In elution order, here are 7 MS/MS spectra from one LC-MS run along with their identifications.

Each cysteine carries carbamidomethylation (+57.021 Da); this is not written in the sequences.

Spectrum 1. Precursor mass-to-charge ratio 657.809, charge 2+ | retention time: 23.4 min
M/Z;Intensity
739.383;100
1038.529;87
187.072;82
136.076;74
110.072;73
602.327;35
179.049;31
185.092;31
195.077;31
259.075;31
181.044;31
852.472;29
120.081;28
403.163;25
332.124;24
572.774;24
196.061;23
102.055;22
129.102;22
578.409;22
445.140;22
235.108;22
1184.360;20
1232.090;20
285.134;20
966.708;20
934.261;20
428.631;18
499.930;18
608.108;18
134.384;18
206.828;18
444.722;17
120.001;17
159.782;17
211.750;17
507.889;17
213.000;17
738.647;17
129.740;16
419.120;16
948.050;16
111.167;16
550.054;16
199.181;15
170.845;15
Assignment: EM[Oxidation]GEIHRELNA - 90%
Backbone bonds with an ion: 4 of 10; Residues whose order the peaks leave open: E1-M2, G3-E4, R7-A11
Ion assignments:
- a1, 102.055
- immonium H, 110.072
- y2-NH3, 187.072
- b2-H2O, 259.075
- b4-H2O, 445.140
- y5, 602.327
- y6, 739.383
- y7, 852.472
- y9, 1038.529

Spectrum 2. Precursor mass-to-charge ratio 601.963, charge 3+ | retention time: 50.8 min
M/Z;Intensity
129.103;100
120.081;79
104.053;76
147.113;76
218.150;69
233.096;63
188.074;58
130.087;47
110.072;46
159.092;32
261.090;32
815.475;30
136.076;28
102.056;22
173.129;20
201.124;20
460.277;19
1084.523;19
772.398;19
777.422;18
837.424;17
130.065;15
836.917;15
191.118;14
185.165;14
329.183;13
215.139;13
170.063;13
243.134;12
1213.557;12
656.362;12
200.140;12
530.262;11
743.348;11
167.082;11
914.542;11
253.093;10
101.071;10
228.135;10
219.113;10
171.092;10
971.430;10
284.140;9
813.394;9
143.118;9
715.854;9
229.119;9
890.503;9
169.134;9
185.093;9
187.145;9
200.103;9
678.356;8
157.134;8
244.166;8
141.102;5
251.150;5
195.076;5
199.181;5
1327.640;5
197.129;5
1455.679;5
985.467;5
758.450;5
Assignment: MELNNPRSTWDLEAK - 90%
Backbone bonds with an ion: 6 of 14; Residues whose order the peaks leave open: N4-D11, L12-E13
Ion assignments:
- immonium E, 102.056
- immonium M, 104.053
- y1-H2O, 129.103
- y1-NH3, 130.087
- y1, 147.113
- immonium W, 159.092
- y2-H2O, 200.140
- y2-NH3, 201.124
- y2, 218.150
- a2, 233.096
- b2, 261.090
- y3-H2O, 329.183
- y4, 460.277
- y12 2+, 715.854
- int(PRSTWD), 743.348
- y13 2+, 772.398
- y14 2+, 836.917
- y14 2+ isotope, 837.424

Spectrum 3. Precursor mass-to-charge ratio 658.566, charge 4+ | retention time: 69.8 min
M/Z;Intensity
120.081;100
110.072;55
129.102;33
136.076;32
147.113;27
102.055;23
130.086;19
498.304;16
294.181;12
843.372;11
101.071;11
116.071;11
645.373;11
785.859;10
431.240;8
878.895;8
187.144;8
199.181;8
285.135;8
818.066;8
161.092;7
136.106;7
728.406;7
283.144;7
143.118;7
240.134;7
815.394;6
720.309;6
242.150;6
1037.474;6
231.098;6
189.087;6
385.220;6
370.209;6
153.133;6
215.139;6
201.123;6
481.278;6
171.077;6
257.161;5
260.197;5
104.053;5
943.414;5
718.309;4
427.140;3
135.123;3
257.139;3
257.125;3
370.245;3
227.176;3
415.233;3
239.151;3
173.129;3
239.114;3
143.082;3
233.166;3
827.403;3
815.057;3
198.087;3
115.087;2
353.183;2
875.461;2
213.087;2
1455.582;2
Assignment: KQQLFTEADYLRMTADCEHFK - 99%
Backbone bonds with an ion: 12 of 20; Residues whose order the peaks leave open: K1-Q2, Y10-D16, C17-E18
Ion assignments:
- immonium Q, 101.071
- immonium E, 102.055
- immonium M, 104.053
- immonium H, 110.072
- b2-H2O 2+, 120.081
- y1-H2O, 129.102
- y1-NH3, 130.086
- immonium Y, 136.076
- y1, 147.113
- int(TE-H2O), 213.087
- int(TE), 231.098
- b2-H2O, 239.151
- b2-NH3, 240.134
- int(QL), 242.150
- int(QQ), 257.125
- int(HF-CO), 257.139
- b2, 257.161
- int(HF), 285.135
- y2, 294.181
- int(QQL), 370.209
- b3, 385.220
- int(CEH), 427.140
- y3, 431.240
- b4-NH3, 481.278
- b4, 498.304
- b5, 645.373
- y5, 720.309
- b6-H2O, 728.406
- y12 2+, 785.859
- y13 2+, 843.372
- b7, 875.461
- y14 2+, 878.895
- y15 2+, 943.414

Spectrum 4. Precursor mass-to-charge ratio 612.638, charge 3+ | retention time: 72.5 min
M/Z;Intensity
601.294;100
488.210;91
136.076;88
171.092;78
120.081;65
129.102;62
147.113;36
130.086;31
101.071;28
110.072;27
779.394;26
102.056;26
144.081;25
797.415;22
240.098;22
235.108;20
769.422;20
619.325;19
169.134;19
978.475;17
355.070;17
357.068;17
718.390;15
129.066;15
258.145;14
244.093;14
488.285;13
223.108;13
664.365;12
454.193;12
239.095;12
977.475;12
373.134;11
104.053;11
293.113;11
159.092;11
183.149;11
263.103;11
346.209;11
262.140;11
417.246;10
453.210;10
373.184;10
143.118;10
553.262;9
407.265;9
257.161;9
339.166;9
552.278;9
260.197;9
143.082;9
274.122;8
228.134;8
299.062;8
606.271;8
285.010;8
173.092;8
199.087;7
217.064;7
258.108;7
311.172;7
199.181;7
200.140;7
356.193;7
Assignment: QNLDVYEQQVMAAAQK - 99%
Backbone bonds with an ion: 8 of 15; Residues whose order the peaks leave open: Q1-L3, D4-Y6, E7-Q9, A14-Q15
Ion assignments:
- a1, 101.071
- immonium E, 102.056
- immonium M, 104.053
- y1-H2O, 129.102
- y1-NH3, 130.086
- immonium Y, 136.076
- y1, 147.113
- y2-H2O, 257.161
- y2-NH3, 258.145
- int(MAA), 274.122
- b3-NH3, 339.166
- y3, 346.209
- b3, 356.193
- y4, 417.246
- b4-H2O, 453.210
- b4-NH3, 454.193
- y5, 488.285
- y10 2+, 552.278
- b5-NH3, 553.262
- y6, 619.325
- y7, 718.390

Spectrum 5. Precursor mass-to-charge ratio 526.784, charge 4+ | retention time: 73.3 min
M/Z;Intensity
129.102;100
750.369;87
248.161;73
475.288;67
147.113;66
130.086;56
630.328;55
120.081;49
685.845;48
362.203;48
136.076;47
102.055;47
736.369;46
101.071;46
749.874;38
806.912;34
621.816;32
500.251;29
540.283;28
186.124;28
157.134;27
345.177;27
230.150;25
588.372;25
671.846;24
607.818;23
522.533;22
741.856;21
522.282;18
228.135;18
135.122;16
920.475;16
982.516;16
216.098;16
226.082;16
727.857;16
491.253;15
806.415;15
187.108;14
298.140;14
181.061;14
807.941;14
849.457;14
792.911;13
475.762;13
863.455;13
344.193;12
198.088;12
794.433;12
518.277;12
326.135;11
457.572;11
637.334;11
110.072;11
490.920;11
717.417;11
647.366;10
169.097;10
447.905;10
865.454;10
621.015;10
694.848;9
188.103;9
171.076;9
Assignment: QDVARQLREYQELLNTK - 99%
Backbone bonds with an ion: 8 of 16; Residues whose order the peaks leave open: Q1-D2, V3-Y10
Ion assignments:
- a1, 101.071
- immonium E, 102.055
- y1-H2O, 129.102
- y1-NH3, 130.086
- immonium Y, 136.076
- y1, 147.113
- a2, 216.098
- b2-H2O, 226.082
- int(LN), 228.135
- y2-H2O, 230.150
- y2, 248.161
- b3-NH3, 326.135
- y3-H2O, 344.193
- y3-NH3, 345.177
- y3, 362.203
- y4, 475.288
- b8-NH3 2+, 475.762
- precursor-H2O 4+, 522.282
- precursor-NH3 4+, 522.533
- b9-NH3 2+, 540.283
- y5, 588.372
- y15 3+, 621.015
- b10-NH3 2+, 621.816
- b10 2+, 630.328
- b11-NH3 2+, 685.845
- y6, 717.417
- b12-H2O 2+, 749.874
- b12-NH3 2+, 750.369
- b13-H2O 2+, 806.415
- b13-NH3 2+, 806.912
- b14-NH3 2+, 863.455
- b15-NH3 2+, 920.475

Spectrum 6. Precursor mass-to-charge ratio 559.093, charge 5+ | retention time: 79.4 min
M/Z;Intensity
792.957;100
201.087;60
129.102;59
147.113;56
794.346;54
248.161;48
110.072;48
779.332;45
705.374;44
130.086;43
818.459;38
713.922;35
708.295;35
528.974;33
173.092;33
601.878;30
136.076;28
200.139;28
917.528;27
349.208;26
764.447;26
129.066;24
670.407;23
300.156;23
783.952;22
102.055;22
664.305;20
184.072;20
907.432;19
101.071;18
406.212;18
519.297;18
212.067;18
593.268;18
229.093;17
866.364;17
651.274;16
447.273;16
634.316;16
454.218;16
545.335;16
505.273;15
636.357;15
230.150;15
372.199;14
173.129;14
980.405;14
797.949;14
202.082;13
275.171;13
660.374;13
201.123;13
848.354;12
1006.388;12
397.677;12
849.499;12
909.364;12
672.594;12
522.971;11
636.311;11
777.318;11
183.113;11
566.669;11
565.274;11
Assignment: AGSRYEDSNNLGTSHLLRLASSLTTK - 99%
Backbone bonds with an ion: 17 of 25; Residues whose order the peaks leave open: A1-G2, S3-R4, Y5-E6, L17-A20, S21-L23
Ion assignments:
- a2, 101.071
- immonium E, 102.055
- immonium H, 110.072
- b2, 129.066
- y1-H2O, 129.102
- y1-NH3, 130.086
- immonium Y, 136.076
- y1, 147.113
- int(SL-CO), 173.129
- int(SL-H2O), 183.113
- int(SN-H2O), 184.072
- int(SL), 201.123
- int(SN), 202.082
- int(NN), 229.093
- y2-H2O, 230.150
- y2, 248.161
- y3, 349.208
- b4, 372.199
- y12 3+, 447.273
- y15 3+, 528.974
- y10 2+, 545.335
- y16 3+, 566.669
- y11 2+, 601.878
- a6, 636.311
- y6, 636.357
- b6, 664.305
- y12 2+, 670.407
- y13 2+, 713.922
- y14 2+, 764.447
- b7, 779.332
- y15-H2O 2+, 783.952
- y15 2+, 792.957
- b8-H2O, 848.354
- y16 2+, 849.499
- b8, 866.364
- b9, 980.405

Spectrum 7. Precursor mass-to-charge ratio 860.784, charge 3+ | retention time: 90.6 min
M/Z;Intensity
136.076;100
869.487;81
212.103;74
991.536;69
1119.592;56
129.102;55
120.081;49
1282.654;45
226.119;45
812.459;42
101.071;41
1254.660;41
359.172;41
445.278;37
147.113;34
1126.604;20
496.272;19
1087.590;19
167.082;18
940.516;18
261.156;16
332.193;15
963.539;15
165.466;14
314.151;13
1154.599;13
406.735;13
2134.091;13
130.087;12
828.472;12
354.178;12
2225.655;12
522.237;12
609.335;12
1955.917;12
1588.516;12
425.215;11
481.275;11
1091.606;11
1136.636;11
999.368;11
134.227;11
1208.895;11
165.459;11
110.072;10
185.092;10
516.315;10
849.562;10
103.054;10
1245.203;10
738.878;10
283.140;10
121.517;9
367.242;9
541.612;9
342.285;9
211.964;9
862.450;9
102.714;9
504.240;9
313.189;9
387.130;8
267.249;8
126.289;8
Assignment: GAPSFVRLYQYPNFAGPQAALANK - 99%
Backbone bonds with an ion: 14 of 23; Residues whose order the peaks leave open: G1-P3, S4-L8, P12-N13, P17-A19
Ion assignments:
- a2, 101.071
- immonium F, 120.081
- y1-H2O, 129.102
- y1-NH3, 130.087
- immonium Y, 136.076
- y1, 147.113
- int(PS-H2O), 167.082
- int(PS), 185.092
- int(PN), 212.103
- b3, 226.119
- y2, 261.156
- int(GPQ), 283.140
- y3, 332.193
- int(AGPQ), 354.178
- int(PNF), 359.172
- y8 2+, 406.735
- y4, 445.278
- int(PQAAL), 481.275
- b9 2+, 496.272
- y5, 516.315
- int(YPNF), 522.237
- y8, 812.459
- b8, 828.472
- y9, 869.487
- y10, 940.516
- a9, 963.539
- b9, 991.536
- y11, 1087.590
- a10, 1091.606
- b10, 1119.592
- a11, 1254.660
- b11, 1282.654

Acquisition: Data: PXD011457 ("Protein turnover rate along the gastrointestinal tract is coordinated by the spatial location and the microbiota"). The biological source of the sample is Mus musculus. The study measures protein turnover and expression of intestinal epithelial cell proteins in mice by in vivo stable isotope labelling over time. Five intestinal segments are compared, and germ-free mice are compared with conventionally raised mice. Sample details: fraction: SAX fraction pH 3. Digestion protease: trypsin. These are HCD spectra.